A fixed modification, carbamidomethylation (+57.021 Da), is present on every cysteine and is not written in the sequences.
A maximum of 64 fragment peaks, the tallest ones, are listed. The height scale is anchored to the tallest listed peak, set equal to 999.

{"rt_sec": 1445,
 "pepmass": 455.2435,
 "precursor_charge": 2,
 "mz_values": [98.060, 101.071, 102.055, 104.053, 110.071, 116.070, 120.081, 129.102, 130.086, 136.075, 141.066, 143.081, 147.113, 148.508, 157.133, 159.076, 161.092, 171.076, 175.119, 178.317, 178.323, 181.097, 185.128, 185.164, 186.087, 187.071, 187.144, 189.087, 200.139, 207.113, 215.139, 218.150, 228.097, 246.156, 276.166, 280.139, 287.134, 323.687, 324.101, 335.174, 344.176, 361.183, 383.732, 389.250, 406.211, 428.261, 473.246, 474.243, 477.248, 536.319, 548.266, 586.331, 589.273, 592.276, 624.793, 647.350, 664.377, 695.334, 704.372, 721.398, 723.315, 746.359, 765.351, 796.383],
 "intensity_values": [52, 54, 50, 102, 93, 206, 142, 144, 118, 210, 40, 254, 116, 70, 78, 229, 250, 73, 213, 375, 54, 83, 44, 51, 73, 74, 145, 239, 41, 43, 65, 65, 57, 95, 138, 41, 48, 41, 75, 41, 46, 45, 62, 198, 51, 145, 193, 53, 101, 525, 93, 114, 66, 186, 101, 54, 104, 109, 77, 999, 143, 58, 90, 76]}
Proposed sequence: STGQFLTR [0.50] / STGQFITR [0.50]
Peaks accounted for (top candidate): 101.071 = immonium Q, 120.081 = immonium F, 161.092 = a_2, 171.076 = b_2-H2O, 175.119 = y_1, 189.087 = b_2, 228.097 = b_3-H2O, 276.166 = y_2, 287.134 = int(TGQ), 323.687 = y_5-H2O++, 389.250 = y_3, 536.319 = y_4, 647.350 = y_5-NH3, 664.377 = y_5, 704.372 = y_6-NH3, 721.398 = y_6

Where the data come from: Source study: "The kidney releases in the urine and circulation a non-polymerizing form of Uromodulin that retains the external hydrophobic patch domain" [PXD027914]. Digested with trypsin. Tandem mass spectra were obtained by HCD.